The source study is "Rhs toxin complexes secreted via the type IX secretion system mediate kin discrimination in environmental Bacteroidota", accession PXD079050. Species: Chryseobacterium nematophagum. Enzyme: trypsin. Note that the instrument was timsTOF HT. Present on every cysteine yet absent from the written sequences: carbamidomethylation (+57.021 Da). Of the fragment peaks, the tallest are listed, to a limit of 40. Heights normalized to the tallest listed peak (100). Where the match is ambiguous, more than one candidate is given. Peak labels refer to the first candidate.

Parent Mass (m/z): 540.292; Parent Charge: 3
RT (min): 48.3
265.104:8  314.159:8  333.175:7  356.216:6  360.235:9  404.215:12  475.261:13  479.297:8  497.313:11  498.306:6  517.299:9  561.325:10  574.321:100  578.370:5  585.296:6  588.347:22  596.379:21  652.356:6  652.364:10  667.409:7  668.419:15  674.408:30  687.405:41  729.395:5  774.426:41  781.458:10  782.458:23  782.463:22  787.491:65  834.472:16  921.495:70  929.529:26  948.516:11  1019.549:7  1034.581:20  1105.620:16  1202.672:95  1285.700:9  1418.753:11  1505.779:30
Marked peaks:
- 360.235: y3
- 475.261: y4
- 588.347: y5
- 774.426: y6
- 921.495: y7
- 1034.581: y8
- 1105.620: y9
- 1202.672: y10
- 652.364: y11 2+
- 1418.753: y12
- 1505.779: y13
- 585.296: b6
- 1285.700: y11-H2O
ID: LSDTPAIFWLDKGR
Confidence: 0.99
Elemental formula: C75H115N19O21; Bonds covered: 11 of 13; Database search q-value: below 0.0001; Neutral mass: 1617.854 Da; Residues whose order the peaks leave open: K12-R14
Likely also present: KAPVTVANFIGLAEGK (3+), giving y4 404.215, b5 497.313, y5 517.299, y6 574.321, b6 596.379, y7 687.405, b8 781.458, y8 834.472, y9 948.516, y10 1019.549